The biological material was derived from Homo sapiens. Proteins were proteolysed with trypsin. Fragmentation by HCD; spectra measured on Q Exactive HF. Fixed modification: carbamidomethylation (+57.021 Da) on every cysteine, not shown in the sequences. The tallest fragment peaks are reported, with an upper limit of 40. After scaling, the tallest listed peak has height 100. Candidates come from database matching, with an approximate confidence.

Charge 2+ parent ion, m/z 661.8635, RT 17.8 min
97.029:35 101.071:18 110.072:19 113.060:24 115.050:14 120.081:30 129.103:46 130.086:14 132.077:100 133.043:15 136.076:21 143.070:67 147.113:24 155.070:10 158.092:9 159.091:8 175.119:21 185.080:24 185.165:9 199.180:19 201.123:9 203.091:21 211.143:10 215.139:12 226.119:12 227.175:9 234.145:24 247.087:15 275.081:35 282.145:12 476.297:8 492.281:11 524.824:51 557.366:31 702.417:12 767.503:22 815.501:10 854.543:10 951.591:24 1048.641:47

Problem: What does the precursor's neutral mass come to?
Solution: By the relation M = (m/z − 1.00728) × 2, M is 1321.712 Da.

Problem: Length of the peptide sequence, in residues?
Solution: Its length is 12 residues.

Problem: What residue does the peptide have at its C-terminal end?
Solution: Residue: lysine (K).

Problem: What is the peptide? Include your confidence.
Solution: {"NCPPSPLPLISK": "high, 99%"}

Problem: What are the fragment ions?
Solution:
m/z 524.824: y10++
m/z 1048.641: y10
m/z 129.103: y1-H2O
m/z 275.081: b2
m/z 557.366: y5
m/z 147.113: y1
m/z 234.145: y2
m/z 951.591: y9
m/z 767.503: y7
m/z 133.043: immonium C(cam)
m/z 247.087: a2
m/z 130.086: y1-NH3
m/z 282.145: PPS internal
m/z 492.281: PPSPL internal
m/z 854.543: y8
m/z 476.297: y9++

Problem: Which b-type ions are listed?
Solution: b2.

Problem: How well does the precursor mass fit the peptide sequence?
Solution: theoretical_mz=661.8605; error=+4.6 ppm.